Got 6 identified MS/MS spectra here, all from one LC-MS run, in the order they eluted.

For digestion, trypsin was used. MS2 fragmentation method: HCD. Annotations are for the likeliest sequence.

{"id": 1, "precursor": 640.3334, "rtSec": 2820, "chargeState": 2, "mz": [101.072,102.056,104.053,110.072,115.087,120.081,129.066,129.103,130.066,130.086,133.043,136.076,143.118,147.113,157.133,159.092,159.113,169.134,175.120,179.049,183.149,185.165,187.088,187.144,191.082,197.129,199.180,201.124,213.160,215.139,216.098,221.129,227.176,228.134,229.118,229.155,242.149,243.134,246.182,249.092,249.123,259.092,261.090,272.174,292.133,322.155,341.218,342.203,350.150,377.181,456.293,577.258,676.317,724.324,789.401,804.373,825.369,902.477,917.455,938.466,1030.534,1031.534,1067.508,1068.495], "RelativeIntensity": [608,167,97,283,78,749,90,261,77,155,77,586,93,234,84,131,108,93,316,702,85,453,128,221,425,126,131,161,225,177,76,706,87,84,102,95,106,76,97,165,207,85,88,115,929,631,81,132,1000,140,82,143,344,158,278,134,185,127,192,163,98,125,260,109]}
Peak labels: 175.120 y1 | 577.258 y5 | 724.324 y6 | 825.369 y7 | 938.466 y8 | 1067.508 y9 | 213.160 b2 | 342.203 b3 | 185.165 a2 | 102.056 E immonium | 120.081 F immonium
Potential peptides: {"LVELTFGTEDR": 0.99}
PTMs: none
Matched intensity: 20%

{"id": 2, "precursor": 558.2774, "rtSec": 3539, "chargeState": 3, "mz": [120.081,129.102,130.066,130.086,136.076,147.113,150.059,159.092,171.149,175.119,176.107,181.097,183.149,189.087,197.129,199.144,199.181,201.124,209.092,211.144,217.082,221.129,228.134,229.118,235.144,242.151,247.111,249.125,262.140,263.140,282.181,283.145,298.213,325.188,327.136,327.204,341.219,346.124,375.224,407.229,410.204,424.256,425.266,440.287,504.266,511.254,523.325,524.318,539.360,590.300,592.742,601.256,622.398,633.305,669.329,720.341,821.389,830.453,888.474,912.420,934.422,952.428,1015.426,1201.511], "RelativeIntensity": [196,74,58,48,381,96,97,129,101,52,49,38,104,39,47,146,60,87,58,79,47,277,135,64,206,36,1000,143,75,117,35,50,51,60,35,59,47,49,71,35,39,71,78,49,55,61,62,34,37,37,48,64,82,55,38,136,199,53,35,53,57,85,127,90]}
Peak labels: 147.113 y1 | 262.140 y2 | 375.224 y3 | 504.266 y4 | 633.305 y5 | 720.341 y6 | 821.389 y7 | 952.428 y8 | 263.140 b2 | 410.204 b3 | 511.254 b4 | 129.102 y1-H2O | 130.086 y1-NH3 | 934.422 y8-H2O | 590.300 b5-H2O | 235.144 a2 | 346.124 internal-SEE | 120.081 F immonium | 136.076 Y immonium
Potential peptides: {"VYFTPLMTSEELDK": 0.99}
PTMs: none
Matched intensity: 33%

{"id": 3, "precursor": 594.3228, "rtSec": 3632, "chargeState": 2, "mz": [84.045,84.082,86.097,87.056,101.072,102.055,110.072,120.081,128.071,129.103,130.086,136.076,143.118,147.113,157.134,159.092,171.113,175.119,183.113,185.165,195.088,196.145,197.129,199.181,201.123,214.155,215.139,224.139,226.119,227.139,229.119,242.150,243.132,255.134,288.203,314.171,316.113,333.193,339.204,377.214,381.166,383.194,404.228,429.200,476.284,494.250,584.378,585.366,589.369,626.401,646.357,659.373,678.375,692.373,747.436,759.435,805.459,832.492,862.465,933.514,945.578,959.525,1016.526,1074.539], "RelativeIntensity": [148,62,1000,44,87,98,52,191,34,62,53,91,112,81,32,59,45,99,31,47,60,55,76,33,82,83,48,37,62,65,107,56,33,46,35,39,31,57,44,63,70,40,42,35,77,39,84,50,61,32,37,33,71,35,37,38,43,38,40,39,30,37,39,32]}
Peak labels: 147.113 y1 | 333.193 y2 | 404.228 y3 | 646.357 y5 | 759.435 y6 | 959.525 y8 | 1074.539 y9 | 229.119 b2 | 429.200 b4 | 129.103 y1-H2O | 130.086 y1-NH3 | 201.123 a2 | 314.171 internal-AEI | 316.113 internal-DAE | 84.045 E-H2O immonium | 84.082 K-NH3 immonium | 86.097 L/I immonium | 102.055 E immonium | 159.092 W immonium
Potential peptides: {"IDAEILEAWK": 0.99}
PTMs: none
Matched intensity: 45%

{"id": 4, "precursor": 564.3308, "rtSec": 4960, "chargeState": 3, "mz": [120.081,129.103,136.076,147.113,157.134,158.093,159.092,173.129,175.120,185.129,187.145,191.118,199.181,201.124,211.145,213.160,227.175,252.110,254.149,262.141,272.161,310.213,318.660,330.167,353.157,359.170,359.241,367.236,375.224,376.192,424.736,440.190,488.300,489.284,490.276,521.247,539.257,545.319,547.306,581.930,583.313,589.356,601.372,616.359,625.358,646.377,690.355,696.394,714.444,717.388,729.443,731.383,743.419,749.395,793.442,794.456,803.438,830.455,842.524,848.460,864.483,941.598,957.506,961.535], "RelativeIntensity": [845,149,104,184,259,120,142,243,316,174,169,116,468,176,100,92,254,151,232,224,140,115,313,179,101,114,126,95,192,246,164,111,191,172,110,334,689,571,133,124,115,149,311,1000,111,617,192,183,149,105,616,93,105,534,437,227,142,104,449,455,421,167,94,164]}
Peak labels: 147.113 y1 | 262.141 y2 | 375.224 y3 | 589.356 y5 | 646.377 y6 | 793.442 y7 | 864.483 y8 | 489.284 y9++ | 227.175 b2 | 129.103 y1-H2O | 310.213 b3-H2O | 625.358 b6-H2O | 696.394 b7-H2O | 199.181 a2 | 254.149 internal-SAI-H2O | 272.161 internal-SAI | 330.167 internal-TVE | 120.081 F immonium
Potential peptides: {"LLTVESAIAFGTLLDK": 0.90}
PTMs: none
Matched intensity: 32%
Probable co-eluting peptide: HNTSVPLVLLAWALR, charge 3, m/z 564.00; its peaks: 175.120 y1 | 252.110 b2 | 353.157 b3 | 359.241 y3 | 440.190 b4 | 539.257 b5 | 545.319 y4 | 616.359 y5 | 729.443 y6 | 749.395 b7 | 842.524 y7 | 848.460 b8 | 941.598 y8

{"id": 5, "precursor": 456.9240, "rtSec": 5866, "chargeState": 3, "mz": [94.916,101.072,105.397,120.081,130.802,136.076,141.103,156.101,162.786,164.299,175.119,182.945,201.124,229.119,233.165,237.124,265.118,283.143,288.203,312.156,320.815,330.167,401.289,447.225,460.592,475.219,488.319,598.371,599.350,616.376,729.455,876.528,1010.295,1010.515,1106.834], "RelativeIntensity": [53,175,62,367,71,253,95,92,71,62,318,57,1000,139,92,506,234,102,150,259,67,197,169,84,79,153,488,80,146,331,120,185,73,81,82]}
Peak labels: 175.119 y1 | 288.203 y2 | 401.289 y3 | 488.319 y4 | 616.376 y5 | 729.455 y6 | 876.528 y7 | 229.119 b2 | 330.167 b3 | 598.371 y5-H2O | 599.350 y5-NH3 | 312.156 b3-H2O | 475.219 b4-H2O | 201.124 a2 | 237.124 internal-TY-CO | 265.118 internal-TY | 101.072 Q immonium | 120.081 F immonium | 136.076 Y immonium
Potential peptides: {"DITYFIQSLLR": 0.99}
PTMs: none
Matched intensity: 81%

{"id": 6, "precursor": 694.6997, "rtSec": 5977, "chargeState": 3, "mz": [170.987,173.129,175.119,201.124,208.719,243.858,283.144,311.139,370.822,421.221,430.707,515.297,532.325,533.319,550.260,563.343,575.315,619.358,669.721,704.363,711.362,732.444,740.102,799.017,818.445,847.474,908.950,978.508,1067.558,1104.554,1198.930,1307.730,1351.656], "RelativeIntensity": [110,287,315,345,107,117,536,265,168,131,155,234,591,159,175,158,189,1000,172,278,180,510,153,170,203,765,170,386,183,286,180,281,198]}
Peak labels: 175.119 y1 | 532.325 y4 | 619.358 y5 | 732.444 y6 | 847.474 y7 | 978.508 y8 | 311.139 b2 | 515.297 y4-NH3 | 283.144 a2 | 173.129 internal-SL-CO | 201.124 internal-SL
Potential peptides: {"YFESLHTLLMDISPLFR": 0.90}
PTMs: none
Matched intensity: 57%